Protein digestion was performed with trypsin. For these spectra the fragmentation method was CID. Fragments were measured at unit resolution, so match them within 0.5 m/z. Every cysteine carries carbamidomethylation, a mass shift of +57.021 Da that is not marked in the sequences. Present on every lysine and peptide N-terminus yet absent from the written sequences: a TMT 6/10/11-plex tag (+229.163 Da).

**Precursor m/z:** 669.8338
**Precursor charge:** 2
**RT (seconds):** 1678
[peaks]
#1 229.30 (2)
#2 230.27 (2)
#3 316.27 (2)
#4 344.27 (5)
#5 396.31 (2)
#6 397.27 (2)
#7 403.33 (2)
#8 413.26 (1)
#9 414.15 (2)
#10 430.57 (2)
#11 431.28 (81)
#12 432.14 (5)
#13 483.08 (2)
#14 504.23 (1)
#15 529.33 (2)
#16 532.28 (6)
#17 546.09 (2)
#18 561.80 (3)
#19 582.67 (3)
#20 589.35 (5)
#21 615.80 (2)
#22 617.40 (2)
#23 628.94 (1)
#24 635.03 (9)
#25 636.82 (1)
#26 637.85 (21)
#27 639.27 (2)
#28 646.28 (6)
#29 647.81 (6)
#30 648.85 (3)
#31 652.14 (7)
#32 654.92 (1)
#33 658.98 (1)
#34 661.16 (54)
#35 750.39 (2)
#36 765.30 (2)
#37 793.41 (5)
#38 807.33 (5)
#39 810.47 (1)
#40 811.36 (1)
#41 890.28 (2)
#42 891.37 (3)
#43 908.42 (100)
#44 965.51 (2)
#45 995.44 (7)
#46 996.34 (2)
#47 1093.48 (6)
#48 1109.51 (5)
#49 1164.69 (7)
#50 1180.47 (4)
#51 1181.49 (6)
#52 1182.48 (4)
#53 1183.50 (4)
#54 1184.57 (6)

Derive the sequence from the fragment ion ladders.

The neutral mass calculated from the precursor m/z 669.8338 and charge 2+ is 1337.653 Da.

Here is the y series, read from the C-terminus and starting from water plus a proton (19.018):
y? 750.39: +731.37 = an unread stretch
y? 807.33: +56.94 = G
y? 908.42: +101.09 = T
y? 995.44: +87.02 = S
Subtracting the last y ion from MH+: 343.22 = N with the terminal +229.16

b ladder from the N-terminus, baseline proton = 1.007:
b1 344.27: +343.26 = N with the terminal +229.16
b3 532.28: +188.01 = a mass that would fit G + M, or S + T
b4 589.35: +57.07 = G
b5 646.28: +56.93 = G
b6 793.41: +147.13 = F
b8 965.51: +172.10 = a mass that would fit A + T, or D + G
b9 1093.48: +127.97 = Q
b10 1164.69: +71.21 = A
Last b -> MH+ - H2O (whole peptide): 155.96 = R

These singly charged ions give only part of the sequence: NSTGGF<172.10>QAR.

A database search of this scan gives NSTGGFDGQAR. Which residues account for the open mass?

DG accounts for the 172.10 gap (calc. 172.048).
Calculated mass 1337.653 Da; observed 1337.653 Da.

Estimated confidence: secure, 99%
Identified fragments: 344.27 = b1, 431.28 = y4 or b2, 532.28 = b3, 589.35 = b4, 646.28 = b5, 661.16 = precursor-H2O++, 750.39 = y7, 793.41 = b6, 807.33 = y8, 908.42 = y9, 965.51 = b8, 995.44 = y10, 996.34 = y10 M+1, 1093.48 = b9, 1164.69 = b10